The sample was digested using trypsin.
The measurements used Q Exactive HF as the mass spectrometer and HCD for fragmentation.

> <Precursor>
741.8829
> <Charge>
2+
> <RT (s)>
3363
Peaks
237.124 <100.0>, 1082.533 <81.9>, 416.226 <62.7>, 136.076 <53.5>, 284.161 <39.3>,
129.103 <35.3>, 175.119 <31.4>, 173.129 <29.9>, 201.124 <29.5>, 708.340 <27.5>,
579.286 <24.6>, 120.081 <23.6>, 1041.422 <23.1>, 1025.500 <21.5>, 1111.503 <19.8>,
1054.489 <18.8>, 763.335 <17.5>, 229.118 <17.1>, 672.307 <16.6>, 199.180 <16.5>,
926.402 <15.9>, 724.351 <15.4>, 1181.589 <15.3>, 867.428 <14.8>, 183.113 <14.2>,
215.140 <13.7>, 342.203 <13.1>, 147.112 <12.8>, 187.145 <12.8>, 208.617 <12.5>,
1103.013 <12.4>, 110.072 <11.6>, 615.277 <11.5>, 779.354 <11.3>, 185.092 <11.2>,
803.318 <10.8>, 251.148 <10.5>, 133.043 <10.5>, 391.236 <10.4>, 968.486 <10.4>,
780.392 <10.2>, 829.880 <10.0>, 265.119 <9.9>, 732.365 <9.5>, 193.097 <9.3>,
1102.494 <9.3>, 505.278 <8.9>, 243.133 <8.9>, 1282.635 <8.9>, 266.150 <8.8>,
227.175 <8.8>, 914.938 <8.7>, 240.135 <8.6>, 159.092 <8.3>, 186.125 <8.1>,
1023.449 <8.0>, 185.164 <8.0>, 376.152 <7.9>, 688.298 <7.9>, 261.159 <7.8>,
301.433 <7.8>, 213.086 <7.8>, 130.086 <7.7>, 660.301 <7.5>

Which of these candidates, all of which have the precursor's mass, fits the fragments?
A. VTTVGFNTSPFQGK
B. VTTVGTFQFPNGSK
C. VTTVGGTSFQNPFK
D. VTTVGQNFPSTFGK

Selected: C, VTTVGGTSFQNPFK.

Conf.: confident, 99%
Marked peaks: 1082.533 [y10+], 284.161 [b3-H2O+], 129.103 [y1-H2O+], 173.129 [a2+], 201.124 [b2+], 120.081 [imm(F)], 1025.500 [y9+], 1181.589 [y11+], 867.428 [y7+], 183.113 [b2-H2O+], 147.112 [y1+], 391.236 [y3+], 968.486 [y8+], 780.392 [y6+], 505.278 [y4+], 1282.635 [y12+], 130.086 [y1-NH3+]